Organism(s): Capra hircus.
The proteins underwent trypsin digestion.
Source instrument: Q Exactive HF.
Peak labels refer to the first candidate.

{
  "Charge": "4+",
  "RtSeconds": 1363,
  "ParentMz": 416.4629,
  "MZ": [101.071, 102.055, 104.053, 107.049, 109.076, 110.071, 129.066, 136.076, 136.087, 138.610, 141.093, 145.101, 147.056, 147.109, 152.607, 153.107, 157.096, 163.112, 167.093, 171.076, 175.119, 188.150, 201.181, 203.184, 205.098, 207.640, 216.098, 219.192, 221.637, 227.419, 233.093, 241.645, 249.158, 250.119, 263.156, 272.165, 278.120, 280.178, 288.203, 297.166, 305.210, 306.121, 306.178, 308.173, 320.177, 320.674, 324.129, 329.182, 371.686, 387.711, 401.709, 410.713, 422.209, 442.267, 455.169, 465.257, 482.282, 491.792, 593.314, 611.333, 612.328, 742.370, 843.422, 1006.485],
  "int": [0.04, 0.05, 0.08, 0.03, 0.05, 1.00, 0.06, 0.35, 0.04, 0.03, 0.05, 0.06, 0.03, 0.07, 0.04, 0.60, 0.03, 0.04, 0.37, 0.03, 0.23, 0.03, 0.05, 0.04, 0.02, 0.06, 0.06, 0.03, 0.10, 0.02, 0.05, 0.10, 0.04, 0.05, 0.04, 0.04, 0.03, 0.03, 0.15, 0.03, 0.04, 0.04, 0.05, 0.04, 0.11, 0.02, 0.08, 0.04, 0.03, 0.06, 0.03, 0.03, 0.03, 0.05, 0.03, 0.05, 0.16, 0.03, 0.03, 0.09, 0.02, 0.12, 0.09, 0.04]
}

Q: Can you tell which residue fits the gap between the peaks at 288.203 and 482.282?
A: Subtraction gives 194.079, which matches the residue mass of histidine (H) with carbamidomethylation (194.080).

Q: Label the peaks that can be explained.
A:
ion	m/z
imm E	102.055
imm M	104.053
imm H	110.071
imm Y	136.076
y1	175.119
internal TN	216.098
b1^2	221.637
internal TM	233.093
y3^2	241.645
b2-18^2	263.156
b2^2	272.165
internal H[+57.0215]I-28	280.178
y2	288.203
y4-18^2	297.166
tag ion	305.210
internal EH[+57.0215]-18	306.121
internal H[+57.0215]I	308.173
b3-18^2	320.177
b3-17^2	320.674
internal EH[+57.0215]	324.129
b3^2	329.182
y5^2	371.686
b4-18^2	401.709
b4^2	410.713
y6^2	422.209
b1	442.267
internal MEH[+57.0215]	455.169
y3-17	465.257
y3	482.282
y4-18	593.314
y4	611.333
y5	742.370
y6	843.422
y7	1006.485

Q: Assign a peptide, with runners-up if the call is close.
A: [+304.2054]-HTNYTMEH[+57.0215]IR 90%

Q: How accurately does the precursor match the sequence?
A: The calculated m/z is 416.4635, so the error is -1.6 ppm.

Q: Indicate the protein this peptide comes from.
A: Actinin alpha 4 (A0A8C2RD35), residues 684 to 693; the same sequence is also encoded elsewhere (other genes: 19).